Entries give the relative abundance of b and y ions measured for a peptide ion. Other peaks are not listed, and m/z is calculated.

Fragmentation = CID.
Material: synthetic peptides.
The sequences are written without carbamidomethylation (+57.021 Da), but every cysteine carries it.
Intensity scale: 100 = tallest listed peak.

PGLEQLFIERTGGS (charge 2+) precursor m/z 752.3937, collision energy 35
m/z = 220.093 I = 1 label = y3
m/z = 268.166 I = 6 label = b3
m/z = 321.140 I = 1 label = y4
m/z = 360.188 I = 1 label = y7++
m/z = 397.208 I = 22 label = b4
m/z = 477.242 I = 23 label = y5
m/z = 490.264 I = 2 label = y9++
m/z = 525.267 I = 14 label = b5
m/z = 554.293 I = 1 label = y10++
m/z = 592.327 I = 29 label = b10++
m/z = 606.284 I = 39 label = y6
m/z = 618.815 I = 1 label = y11++
m/z = 638.351 I = 20 label = b6
m/z = 642.851 I = 22 label = b11++
m/z = 671.362 I = 38 label = b12++
m/z = 675.357 I = 2 label = y12++
m/z = 699.872 I = 28 label = b13++
m/z = 703.867 I = 1 label = y13++
m/z = 719.368 I = 41 label = y7
m/z = 785.419 I = 14 label = b7
m/z = 866.437 I = 100 label = y8
m/z = 898.503 I = 14 label = b8
m/z = 979.521 I = 44 label = y9
m/z = 1027.546 I = 11 label = b9
m/z = 1107.579 I = 30 label = y10
m/z = 1183.647 I = 7 label = b10
m/z = 1236.622 I = 15 label = y11
m/z = 1284.695 I = 3 label = b11
m/z = 1341.716 I = 1 label = b12
m/z = 1349.706 I = 3 label = y12
m/z = 1398.738 I = 1 label = b13
m/z = 1406.727 I = 5 label = y13

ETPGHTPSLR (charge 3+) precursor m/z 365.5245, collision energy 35
m/z = 175.119 I = 2 label = y1
m/z = 188.121 I = 1 label = y3++
m/z = 231.098 I = 4 label = b2
m/z = 236.648 I = 1 label = y4++
m/z = 287.171 I = 1 label = y5++
m/z = 288.203 I = 3 label = y2
m/z = 312.143 I = 1 label = b6++
m/z = 355.701 I = 4 label = y6++
m/z = 375.235 I = 5 label = y3
m/z = 384.212 I = 31 label = y7++
m/z = 385.172 I = 1 label = b4
m/z = 404.185 I = 1 label = b8++
m/z = 432.738 I = 100 label = y8++
m/z = 460.727 I = 1 label = b9++
m/z = 472.288 I = 2 label = y4
m/z = 483.262 I = 1 label = y9++
m/z = 522.231 I = 1 label = b5
m/z = 573.336 I = 1 label = y5
m/z = 623.278 I = 1 label = b6
m/z = 710.394 I = 1 label = y6
m/z = 720.331 I = 1 label = b7
m/z = 920.447 I = 1 label = b9

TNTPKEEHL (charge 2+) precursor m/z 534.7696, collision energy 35
m/z = 216.098 I = 28 label = b2
m/z = 264.127 I = 1 label = y4++
m/z = 269.161 I = 8 label = y2
m/z = 317.146 I = 26 label = b3
m/z = 328.174 I = 2 label = y5++
m/z = 376.701 I = 2 label = y6++
m/z = 398.203 I = 12 label = y3
m/z = 400.693 I = 1 label = b7++
m/z = 414.198 I = 9 label = b4
m/z = 427.224 I = 22 label = y7++
m/z = 469.222 I = 78 label = b8++
m/z = 542.293 I = 1 label = b5
m/z = 655.341 I = 3 label = y5
m/z = 671.336 I = 13 label = b6
m/z = 752.394 I = 100 label = y6
m/z = 800.378 I = 9 label = b7
m/z = 853.441 I = 17 label = y7
m/z = 937.437 I = 3 label = b8
m/z = 967.484 I = 1 label = y8

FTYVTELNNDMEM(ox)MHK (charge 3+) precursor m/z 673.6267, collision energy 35
m/z = 249.123 I = 5 label = b2
m/z = 284.172 I = 3 label = y2
m/z = 346.149 I = 3 label = y5++
m/z = 412.187 I = 6 label = b3
m/z = 415.212 I = 2 label = y3
m/z = 469.182 I = 2 label = y7++
m/z = 511.255 I = 7 label = b4
m/z = 526.204 I = 5 label = y8++
m/z = 562.248 I = 1 label = y4
m/z = 583.225 I = 9 label = y9++
m/z = 612.303 I = 3 label = b5
m/z = 639.767 I = 9 label = y10++
m/z = 691.290 I = 1 label = y5
m/z = 704.289 I = 5 label = y11++
m/z = 741.345 I = 2 label = b6
m/z = 754.813 I = 50 label = y12++
m/z = 804.347 I = 30 label = y13++
m/z = 822.331 I = 1 label = y6
m/z = 854.429 I = 4 label = b7
m/z = 885.878 I = 100 label = y14++
m/z = 936.884 I = 7 label = b15++
m/z = 968.472 I = 1 label = b8
m/z = 1051.401 I = 1 label = y8
m/z = 1082.515 I = 1 label = b9
m/z = 1165.443 I = 1 label = y9
m/z = 1508.618 I = 1 label = y12

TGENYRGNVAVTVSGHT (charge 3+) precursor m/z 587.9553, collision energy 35
m/z = 201.093 I = 2 label = y4++
m/z = 257.124 I = 4 label = y2
m/z = 288.119 I = 5 label = b3
m/z = 301.151 I = 5 label = y6++
m/z = 314.146 I = 13 label = y3
m/z = 350.685 I = 8 label = y7++
m/z = 361.167 I = 1 label = b6++
m/z = 386.203 I = 4 label = y8++
m/z = 389.678 I = 1 label = b7++
m/z = 401.178 I = 45 label = y4
m/z = 402.162 I = 10 label = b4
m/z = 435.738 I = 3 label = y9++
m/z = 446.699 I = 5 label = b8++
m/z = 492.759 I = 5 label = y10++
m/z = 496.233 I = 44 label = b9++
m/z = 500.246 I = 49 label = y5
m/z = 521.270 I = 4 label = y11++
m/z = 531.752 I = 70 label = b10++
m/z = 565.225 I = 7 label = b5
m/z = 581.286 I = 2 label = b11++
m/z = 599.320 I = 4 label = y12++
m/z = 601.294 I = 100 label = y6
m/z = 631.810 I = 33 label = b12++
m/z = 680.852 I = 17 label = y13++
m/z = 681.344 I = 17 label = b13++
m/z = 700.362 I = 74 label = y7
m/z = 721.326 I = 4 label = b6
m/z = 724.860 I = 35 label = b14++
m/z = 737.873 I = 29 label = y14++
m/z = 753.371 I = 10 label = b15++
m/z = 771.400 I = 43 label = y8
m/z = 778.348 I = 1 label = b7
m/z = 802.395 I = 19 label = y15++
m/z = 821.900 I = 15 label = b16++
m/z = 830.906 I = 7 label = y16++
m/z = 870.468 I = 3 label = y9
m/z = 892.391 I = 6 label = b8
m/z = 984.511 I = 1 label = y10
m/z = 991.459 I = 8 label = b9
m/z = 1041.532 I = 1 label = y11
m/z = 1062.496 I = 15 label = b10
m/z = 1161.565 I = 5 label = b11
m/z = 1197.633 I = 1 label = y12
m/z = 1262.612 I = 1 label = b12